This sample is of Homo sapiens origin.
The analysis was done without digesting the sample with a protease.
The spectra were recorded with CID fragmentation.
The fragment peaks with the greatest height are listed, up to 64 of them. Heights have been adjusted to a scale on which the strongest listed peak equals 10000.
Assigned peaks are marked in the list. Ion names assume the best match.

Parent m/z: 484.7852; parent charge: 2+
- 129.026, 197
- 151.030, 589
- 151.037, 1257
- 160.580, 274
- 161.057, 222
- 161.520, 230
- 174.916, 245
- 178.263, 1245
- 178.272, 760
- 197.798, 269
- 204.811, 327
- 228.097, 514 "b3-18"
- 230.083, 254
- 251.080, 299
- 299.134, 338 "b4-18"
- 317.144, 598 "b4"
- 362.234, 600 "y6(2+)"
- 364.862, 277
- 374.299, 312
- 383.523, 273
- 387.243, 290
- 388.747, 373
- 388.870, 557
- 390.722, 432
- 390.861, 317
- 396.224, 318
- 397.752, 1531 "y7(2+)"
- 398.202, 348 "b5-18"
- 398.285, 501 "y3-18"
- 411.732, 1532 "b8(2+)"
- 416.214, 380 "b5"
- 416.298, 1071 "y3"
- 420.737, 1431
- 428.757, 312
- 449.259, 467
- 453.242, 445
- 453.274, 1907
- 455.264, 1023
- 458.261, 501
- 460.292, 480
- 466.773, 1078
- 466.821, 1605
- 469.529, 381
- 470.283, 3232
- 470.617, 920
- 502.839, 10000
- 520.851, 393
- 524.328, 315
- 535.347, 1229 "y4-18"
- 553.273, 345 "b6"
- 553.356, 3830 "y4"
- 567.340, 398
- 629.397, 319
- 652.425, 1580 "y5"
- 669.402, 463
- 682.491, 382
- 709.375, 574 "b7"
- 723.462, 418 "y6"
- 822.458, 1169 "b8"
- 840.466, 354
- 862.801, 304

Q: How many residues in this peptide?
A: Number of residues: 9.

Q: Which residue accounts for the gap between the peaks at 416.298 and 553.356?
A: A difference of 137.058 is observed; it matches histidine (H), residue mass 137.059.

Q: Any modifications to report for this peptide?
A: No, none.

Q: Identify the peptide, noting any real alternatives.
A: {"SSAAVHRLK": "confident"}

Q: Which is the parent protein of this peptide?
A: Chromobox protein homolog 6 (CBX6, O95503), residues 112 to 120.

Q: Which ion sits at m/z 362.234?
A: m/z: 362.234 | Ion: y6(2+) | Description: the last 6 residues (AVHRLK), charge 2+

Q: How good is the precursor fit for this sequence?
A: Theoretical m/z = 484.7854, thus error = -0.5 ppm.

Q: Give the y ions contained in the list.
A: y3, y4, y5, y6 and y7.